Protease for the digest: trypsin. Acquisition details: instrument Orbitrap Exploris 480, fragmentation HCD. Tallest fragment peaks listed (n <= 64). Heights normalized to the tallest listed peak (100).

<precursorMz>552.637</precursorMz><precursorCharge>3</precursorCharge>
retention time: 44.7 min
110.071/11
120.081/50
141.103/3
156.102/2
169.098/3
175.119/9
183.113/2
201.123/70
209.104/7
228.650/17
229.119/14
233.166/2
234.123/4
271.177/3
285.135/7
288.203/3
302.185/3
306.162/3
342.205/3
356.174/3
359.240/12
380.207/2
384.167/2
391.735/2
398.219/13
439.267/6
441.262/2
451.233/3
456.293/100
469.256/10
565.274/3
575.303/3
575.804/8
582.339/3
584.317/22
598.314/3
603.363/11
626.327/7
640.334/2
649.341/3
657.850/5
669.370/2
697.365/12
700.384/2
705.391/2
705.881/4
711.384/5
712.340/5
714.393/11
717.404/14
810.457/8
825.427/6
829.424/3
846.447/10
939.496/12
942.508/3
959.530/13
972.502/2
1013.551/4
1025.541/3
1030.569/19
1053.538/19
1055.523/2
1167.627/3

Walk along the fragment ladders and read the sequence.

The precursor sits at m/z 552.637 with charge 3+, so the neutral mass is 1654.889 Da.

y series, reading in from the C-terminus, initial value water plus a proton (19.018):
y1 175.119: +156.101 = R
y2 288.203: +113.084 = L/I
y3 359.240: +71.037 = A
y4 456.293: +97.053 = P
y5 603.363: +147.070 = F
y6 717.404: +114.041 = N
y7 846.447: +129.043 = E
y8 959.530: +113.083 = L/I
y9 1030.569: +71.039 = A
y10 1167.627: +137.058 = H
Last y ion to whole peptide (MH+): 488.27 = a stretch of undetermined residues

From the N-terminus, the b series, with one proton (1.007) as its origin:
b2 229.119: +228.112 = a mass that would fit D + L/I, or E + V, or M + P
b3 342.205: +113.086 = L/I
b5 626.327: +284.122 = a mass that would fit F + H
b6 697.365: +71.038 = A
b7 810.457: +113.092 = L/I
b8 939.496: +129.039 = E
b9 1053.538: +114.042 = N

From b 342.205, y 1167.627 and the neutral mass: 147.07 = F

Putting the steps together: [gap 228.112]LFHALENFPALR. This is not a full sequence. Any L could be I.

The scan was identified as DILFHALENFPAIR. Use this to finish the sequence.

228.112 Da is DI, whose residues add up to 228.111.
The peptide's calculated mass is 1654.883 Da.

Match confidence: 99%
Marked peaks:
m/z 110.071: imm. H
m/z 120.081: imm. F
m/z 141.103: int PA-CO
m/z 169.098: int PA
m/z 175.119: y1
m/z 201.123: a2
m/z 209.104: int HA
m/z 228.650: y4(2+)
m/z 229.119: b2
m/z 271.177: y2-NH3
m/z 285.135: int FH
m/z 288.203: y2
m/z 302.185: y5(2+)
m/z 342.205: b3
m/z 356.174: int FHA
m/z 359.240: y3
m/z 398.219: int LFH
m/z 439.267: y4-NH3
m/z 451.233: int HALE
m/z 456.293: y4
m/z 469.256: int LFHA
m/z 575.804: y10-NH3(2+)
m/z 584.317: y10(2+)
m/z 603.363: y5
m/z 626.327: b5
m/z 640.334: b11-H2O(2+)
m/z 657.850: y11(2+)
m/z 669.370: a6
m/z 697.365: b6
m/z 700.384: y6-NH3
m/z 705.391: y12-H2O(2+)
m/z 705.881: y12-NH3(2+)
m/z 714.393: y12(2+)
m/z 717.404: y6
m/z 810.457: b7
m/z 829.424: y7-NH3
m/z 846.447: y7
m/z 939.496: b8
m/z 942.508: y8-NH3
m/z 959.530: y8
m/z 1013.551: y9-NH3
m/z 1025.541: a9
m/z 1030.569: y9
m/z 1053.538: b9
m/z 1167.627: y10